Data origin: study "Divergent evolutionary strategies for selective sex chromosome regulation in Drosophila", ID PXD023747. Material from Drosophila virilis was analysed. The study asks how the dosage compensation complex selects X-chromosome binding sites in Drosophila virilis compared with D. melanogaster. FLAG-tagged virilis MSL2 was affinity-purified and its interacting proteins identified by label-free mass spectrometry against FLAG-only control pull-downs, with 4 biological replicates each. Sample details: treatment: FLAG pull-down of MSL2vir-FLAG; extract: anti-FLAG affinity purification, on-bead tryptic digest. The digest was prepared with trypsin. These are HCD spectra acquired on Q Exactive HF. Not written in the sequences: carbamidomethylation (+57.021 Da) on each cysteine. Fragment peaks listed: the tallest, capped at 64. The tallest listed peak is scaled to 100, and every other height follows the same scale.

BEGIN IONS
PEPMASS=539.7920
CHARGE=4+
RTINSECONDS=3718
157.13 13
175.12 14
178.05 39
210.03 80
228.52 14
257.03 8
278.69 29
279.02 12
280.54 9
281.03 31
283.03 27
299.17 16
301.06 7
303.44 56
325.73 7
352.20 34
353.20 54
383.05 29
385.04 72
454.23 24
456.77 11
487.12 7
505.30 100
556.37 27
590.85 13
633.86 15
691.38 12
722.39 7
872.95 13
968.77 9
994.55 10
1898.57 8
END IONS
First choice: ALNISEFDSGLPAIGDPKRR
Probability: 90%
Also possible: none found
Modifications: none
Formula: C94H154N28O30
Error: +0.2 ppm
Backbone bonds with an ion: 8 of 19
Species: Drosophila virilis
Residues whose order the peaks leave open: A1-N3, S5-F7, S9-L11, A13-D16, P17-R19
Labelled peaks: {"y1 +R": 175.12, "y4 +PKR": 556.37, "y4(2+)": 278.69, "y8(2+)": 456.77, "y9(2+) +P": 505.30, "y12(2+) +SGL": 633.86, "y13(2+) +D": 691.38, "y16(2+) +SEF": 872.95, "b3 +ALN": 299.17, "a2": 157.13, "int. PAIGD": 454.23}